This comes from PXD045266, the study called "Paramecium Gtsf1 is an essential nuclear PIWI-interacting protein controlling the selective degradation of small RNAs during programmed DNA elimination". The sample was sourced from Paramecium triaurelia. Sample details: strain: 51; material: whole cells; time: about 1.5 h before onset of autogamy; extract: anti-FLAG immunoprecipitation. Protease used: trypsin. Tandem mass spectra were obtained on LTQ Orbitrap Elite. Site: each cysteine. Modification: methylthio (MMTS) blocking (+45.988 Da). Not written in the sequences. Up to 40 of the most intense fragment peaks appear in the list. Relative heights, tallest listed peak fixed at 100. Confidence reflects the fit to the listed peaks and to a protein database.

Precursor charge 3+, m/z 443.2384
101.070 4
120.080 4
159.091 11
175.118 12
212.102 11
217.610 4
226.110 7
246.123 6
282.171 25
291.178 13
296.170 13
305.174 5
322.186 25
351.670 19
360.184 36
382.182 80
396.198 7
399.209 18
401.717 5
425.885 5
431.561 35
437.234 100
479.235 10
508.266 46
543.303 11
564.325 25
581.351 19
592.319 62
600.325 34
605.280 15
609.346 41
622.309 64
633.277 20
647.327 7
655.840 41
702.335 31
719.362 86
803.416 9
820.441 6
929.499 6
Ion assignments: 175.118 [y1] | 322.186 [y2] | 508.266 [y3] | 622.309 [y4] | 719.362 [y5] | 360.184 [y5²⁺] | 929.499 [y7] | 543.303 [y8²⁺] | 600.325 [y9²⁺] | 399.209 [b3] | 609.346 [b5] | 305.174 [b5²⁺] | 820.441 [b7] | 246.123 [y3-NH3²⁺] | 605.280 [y4-NH3] | 702.335 [y5-NH3] | 351.670 [y5-NH3²⁺] | 382.182 [b3-NH3] | 479.235 [b4-NH3] | 592.319 [b5-NH3] | 296.170 [b5-H2O²⁺] | 803.416 [b7-NH3] | 401.717 [b7-H2O²⁺] | 101.070 [a1] | 581.351 [a5] | 437.234 [precursor-H2O³⁺] | 212.102 [int(PN)] | 120.080 [imm. F] | 159.091 [imm. W]
Proposed peptide: QNRPLPNWFR
Assignment confidence: high, 99%
PTMs: none
Calculated mass: 1326.6945 Da
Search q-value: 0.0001